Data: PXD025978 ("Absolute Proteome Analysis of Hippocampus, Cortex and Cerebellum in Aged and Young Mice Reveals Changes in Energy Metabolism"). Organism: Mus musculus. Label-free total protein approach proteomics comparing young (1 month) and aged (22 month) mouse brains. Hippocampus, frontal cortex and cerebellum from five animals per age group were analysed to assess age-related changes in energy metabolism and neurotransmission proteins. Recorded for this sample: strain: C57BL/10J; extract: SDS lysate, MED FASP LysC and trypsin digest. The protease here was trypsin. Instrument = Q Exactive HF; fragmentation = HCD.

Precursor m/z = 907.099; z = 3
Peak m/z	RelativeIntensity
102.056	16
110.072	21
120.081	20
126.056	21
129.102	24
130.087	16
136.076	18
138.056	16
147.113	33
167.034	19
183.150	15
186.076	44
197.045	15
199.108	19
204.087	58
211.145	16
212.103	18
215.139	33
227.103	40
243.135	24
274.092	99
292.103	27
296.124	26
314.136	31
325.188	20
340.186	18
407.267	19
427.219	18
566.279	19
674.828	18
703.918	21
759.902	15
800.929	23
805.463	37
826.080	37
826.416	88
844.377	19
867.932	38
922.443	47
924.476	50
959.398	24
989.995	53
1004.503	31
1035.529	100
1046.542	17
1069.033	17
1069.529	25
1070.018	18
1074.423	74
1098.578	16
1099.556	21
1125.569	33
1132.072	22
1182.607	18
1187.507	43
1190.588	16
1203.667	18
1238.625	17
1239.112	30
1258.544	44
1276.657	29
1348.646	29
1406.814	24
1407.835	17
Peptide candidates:
1) YARLW[Oxidation]SEIPSEIAIDDYDSSGTSK: outside chance, 35%
Peak labels:
102.056 → immonium E
129.102 → y1-H2O
130.087 → y1-NH3
136.076 → immonium Y
147.113 → y1
296.124 → PSE-H2O internal
314.136 → PSE internal
340.186 → EIP internal
427.219 → SEIP internal
566.279 → y6
674.828 → b11 2+
844.377 → y8
922.443 → b7
959.398 → y9
1035.529 → b8
1074.423 → y10
1187.507 → y11
1258.544 → y12
1348.646 → b11